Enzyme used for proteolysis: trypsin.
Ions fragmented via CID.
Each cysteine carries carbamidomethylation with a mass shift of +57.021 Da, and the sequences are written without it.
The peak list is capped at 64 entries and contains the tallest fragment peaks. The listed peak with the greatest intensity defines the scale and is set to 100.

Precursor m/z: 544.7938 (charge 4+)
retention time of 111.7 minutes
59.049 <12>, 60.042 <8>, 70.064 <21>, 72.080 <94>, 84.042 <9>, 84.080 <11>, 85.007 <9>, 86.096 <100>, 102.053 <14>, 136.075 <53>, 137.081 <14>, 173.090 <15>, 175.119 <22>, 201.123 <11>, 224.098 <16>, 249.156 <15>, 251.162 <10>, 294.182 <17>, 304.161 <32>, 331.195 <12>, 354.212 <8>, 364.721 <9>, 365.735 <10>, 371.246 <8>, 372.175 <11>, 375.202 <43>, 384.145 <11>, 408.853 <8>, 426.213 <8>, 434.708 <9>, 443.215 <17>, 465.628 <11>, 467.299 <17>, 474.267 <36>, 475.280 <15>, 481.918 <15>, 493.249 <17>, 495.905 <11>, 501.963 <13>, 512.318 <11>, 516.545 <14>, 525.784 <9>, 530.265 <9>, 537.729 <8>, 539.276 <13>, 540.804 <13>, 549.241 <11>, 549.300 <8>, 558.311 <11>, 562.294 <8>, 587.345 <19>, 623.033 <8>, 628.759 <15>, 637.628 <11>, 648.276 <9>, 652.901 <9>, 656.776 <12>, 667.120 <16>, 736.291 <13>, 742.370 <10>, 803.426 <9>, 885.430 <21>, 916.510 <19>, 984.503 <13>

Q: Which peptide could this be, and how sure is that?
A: LRELEEDVLYLSELVAER
Probability: 99%

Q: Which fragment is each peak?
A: y(1) at 175.119 | y(2) at 304.161 | y(3) at 375.202 | y(4) at 474.267 | y(5) at 587.345 | y(5)++ at 294.182 | y(7) at 803.426 | y(8) at 916.510 | b(4) at 512.318 | b(7) at 885.430 | b(7)++ at 443.215 | b(8) at 984.503 | b(9)++ at 549.300 | b(7)-NH3++ at 434.708 | a(3) at 371.246 | internal LS at 201.123 | internal ELE at 372.175 | V immonium at 72.080 | L/I immonium at 86.096 | Y immonium at 136.075

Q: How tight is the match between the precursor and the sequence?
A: The m/z should be 544.7929 in theory, so the error is +1.7 ppm.